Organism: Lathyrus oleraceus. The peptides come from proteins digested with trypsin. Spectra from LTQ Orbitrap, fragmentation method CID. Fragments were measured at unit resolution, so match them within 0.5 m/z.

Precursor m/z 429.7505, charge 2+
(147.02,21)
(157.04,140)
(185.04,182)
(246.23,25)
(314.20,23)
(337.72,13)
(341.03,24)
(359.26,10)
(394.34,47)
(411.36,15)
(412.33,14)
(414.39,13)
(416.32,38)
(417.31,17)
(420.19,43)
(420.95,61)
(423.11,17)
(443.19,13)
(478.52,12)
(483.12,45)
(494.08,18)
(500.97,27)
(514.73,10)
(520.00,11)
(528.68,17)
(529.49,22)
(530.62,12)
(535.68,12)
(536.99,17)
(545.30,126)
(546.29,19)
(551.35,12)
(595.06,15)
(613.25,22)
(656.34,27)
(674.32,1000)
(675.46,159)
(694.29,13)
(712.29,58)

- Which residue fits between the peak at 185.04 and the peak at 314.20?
  The match is glutamate (E): gap 129.16, residue mass 129.04.

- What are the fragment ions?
  y1 147.02; y2 246.23; y4 416.32; y5 545.30; y6 674.32; y7++ 394.34; b2 185.04; b3 314.20; b6 613.25; b7 712.29; y6-H2O 656.34; a2 157.04; parent-H2O++ 420.95; y5 13C 546.29; y6 13C 675.46

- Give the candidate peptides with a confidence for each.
  ALEEGLVK
Conf.: 0.99

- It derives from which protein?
  NADP-dependent oxidoreductase domain-containing protein (KIW84_074150, A0A9D4VRG1, Pisum sativum), residues 63 to 70.

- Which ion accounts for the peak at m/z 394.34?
  Ion: y7++. m/z: 394.34. Corresponds to the last 7 residues (LEEGLVK), charge 2+.

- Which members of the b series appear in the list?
  b2, b3, b6 and b7.

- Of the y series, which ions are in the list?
  y1, y2, y4, y5, y6 and y7.